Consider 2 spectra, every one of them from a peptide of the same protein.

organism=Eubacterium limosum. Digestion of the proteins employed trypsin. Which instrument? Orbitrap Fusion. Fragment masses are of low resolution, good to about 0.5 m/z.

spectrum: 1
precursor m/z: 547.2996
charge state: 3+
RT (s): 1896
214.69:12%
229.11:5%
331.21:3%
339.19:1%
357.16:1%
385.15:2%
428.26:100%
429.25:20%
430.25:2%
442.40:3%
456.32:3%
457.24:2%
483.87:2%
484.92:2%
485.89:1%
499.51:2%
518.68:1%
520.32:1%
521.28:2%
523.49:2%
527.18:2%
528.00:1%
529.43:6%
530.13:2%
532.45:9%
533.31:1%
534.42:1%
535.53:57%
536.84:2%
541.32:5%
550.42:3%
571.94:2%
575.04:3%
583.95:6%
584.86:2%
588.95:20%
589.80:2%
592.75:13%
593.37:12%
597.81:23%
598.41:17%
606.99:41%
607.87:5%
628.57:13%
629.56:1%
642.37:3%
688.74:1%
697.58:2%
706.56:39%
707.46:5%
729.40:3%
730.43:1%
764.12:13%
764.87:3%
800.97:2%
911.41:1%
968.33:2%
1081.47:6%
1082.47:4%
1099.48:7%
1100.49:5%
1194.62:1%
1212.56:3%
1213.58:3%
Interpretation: IDGVLHEFSTIPGVR (secure, 99%)
Peaks accounted for:
mz,ion
214.69,y4++
229.11,b2
331.21,y3
385.15,b4
428.26,y4
429.25,y4 M+1
456.32,b8++
550.42,b10++
571.94,y10++
597.81,b11-H2O++
606.99,b11++
628.57,y11++
642.37,y6
706.56,y13++
729.40,y7
730.43,y7 M+1
764.12,y14++
911.41,b8
1081.47,b10-H2O
1082.47,b10-H2O M+1
1099.48,b10
1100.49,b10 M+1
1212.56,b11

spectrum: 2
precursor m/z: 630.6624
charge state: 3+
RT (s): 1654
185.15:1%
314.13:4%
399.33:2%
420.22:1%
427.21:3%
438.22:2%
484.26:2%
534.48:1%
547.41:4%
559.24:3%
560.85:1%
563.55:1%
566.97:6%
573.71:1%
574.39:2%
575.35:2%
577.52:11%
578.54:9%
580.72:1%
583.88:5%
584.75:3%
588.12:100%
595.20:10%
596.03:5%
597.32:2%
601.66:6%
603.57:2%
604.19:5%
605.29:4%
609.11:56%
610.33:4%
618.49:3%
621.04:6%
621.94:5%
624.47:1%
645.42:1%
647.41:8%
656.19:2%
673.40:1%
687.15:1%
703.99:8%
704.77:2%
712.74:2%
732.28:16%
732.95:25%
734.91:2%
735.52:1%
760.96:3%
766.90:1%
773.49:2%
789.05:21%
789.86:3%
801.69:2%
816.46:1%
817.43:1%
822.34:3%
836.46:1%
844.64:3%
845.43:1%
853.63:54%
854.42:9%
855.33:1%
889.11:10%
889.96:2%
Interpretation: LAEIGLSLSQEDEKTKE (secure, 99%)
Peaks accounted for:
mz,ion
314.13,b3
427.21,b4
547.41,y9++
595.20,y10-H2O++ or y10-NH3++
647.41,y11++
703.99,y12++
732.28,y13++ or y6-NH3
789.05,y14++
853.63,y15++
889.11,y16++

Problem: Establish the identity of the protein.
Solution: DNA-directed RNA polymerase subunit alpha (rpoA, A0A0U2WQZ9).

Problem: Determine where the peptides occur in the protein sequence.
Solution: IDGVLHEFSTIPGVR (58-72), LAEIGLSLSQEDEKTKE (303-319).

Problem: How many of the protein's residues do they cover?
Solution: The peptides include 32 of the 319 residues of the protein (10%).